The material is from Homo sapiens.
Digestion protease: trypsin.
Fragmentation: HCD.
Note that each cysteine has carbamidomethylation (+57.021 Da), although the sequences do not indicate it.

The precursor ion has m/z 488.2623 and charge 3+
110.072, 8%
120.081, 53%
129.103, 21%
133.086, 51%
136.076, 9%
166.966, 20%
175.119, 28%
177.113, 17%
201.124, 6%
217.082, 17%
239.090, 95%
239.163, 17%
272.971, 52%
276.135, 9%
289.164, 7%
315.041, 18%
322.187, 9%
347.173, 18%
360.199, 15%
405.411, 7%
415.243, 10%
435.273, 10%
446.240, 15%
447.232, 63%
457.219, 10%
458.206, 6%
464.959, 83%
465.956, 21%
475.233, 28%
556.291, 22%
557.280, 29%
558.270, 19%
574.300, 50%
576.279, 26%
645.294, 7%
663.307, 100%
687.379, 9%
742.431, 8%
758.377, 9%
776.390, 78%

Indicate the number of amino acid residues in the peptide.
Length: 13 residues.

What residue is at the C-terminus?
Arginine, symbol R.

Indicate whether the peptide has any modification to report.
Negative.

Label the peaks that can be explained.
y1 +R	175.119
y2 +N	289.164
y3 +A	360.199
y4 +S	447.232
y5 +E	576.279
y6 +S	663.307
y7 +L	776.390
b3 +QAF	347.173
b4 +Q	475.233
b5 +V	574.300
b6 +I	687.379
y5-H2O	558.270
y6-H2O	645.294
y7-H2O	758.377
b4-H2O	457.219
b4-NH3	458.206
b5-H2O	556.291
b5-NH3	557.280
int LS	201.124
int SE	217.082
int FQ	276.135
int AFQV	446.240
imm. F	120.081

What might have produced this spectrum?
QAFQVILSESANR
Posterior probability: 99%

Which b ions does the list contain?
b3, b4, b5 and b6.